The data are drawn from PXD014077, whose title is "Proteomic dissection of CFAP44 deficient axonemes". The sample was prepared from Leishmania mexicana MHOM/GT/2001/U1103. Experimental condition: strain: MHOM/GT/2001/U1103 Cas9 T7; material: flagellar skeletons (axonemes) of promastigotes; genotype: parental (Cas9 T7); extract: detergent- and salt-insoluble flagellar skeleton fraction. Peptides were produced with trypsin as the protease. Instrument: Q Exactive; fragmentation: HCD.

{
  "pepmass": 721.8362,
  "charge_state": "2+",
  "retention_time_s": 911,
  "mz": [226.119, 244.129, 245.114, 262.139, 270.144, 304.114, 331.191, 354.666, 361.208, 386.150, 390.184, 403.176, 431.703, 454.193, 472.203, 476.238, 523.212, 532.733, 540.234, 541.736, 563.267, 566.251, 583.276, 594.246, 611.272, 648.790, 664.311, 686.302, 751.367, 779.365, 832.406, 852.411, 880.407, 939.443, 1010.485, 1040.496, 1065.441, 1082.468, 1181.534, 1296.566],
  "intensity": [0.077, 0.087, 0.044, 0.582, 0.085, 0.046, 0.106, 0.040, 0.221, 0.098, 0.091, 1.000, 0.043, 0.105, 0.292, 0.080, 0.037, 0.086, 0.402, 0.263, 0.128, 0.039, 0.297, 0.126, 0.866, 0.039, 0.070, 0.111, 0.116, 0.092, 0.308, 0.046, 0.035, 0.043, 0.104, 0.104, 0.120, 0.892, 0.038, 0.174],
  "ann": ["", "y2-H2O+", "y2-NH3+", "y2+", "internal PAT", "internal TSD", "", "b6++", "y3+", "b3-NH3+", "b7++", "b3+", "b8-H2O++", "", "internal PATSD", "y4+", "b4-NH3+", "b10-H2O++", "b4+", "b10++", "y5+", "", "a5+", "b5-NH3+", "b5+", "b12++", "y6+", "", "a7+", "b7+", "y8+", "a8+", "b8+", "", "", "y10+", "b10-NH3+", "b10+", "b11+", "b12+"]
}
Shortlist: {"RMDHAPATSDVDK": "confident, 99%"}
Mods: none
Calculated monoisotopic mass: 1441.6620 Da
Matched intensity: 92%
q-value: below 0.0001
Measured neutral mass: 1441.658 Da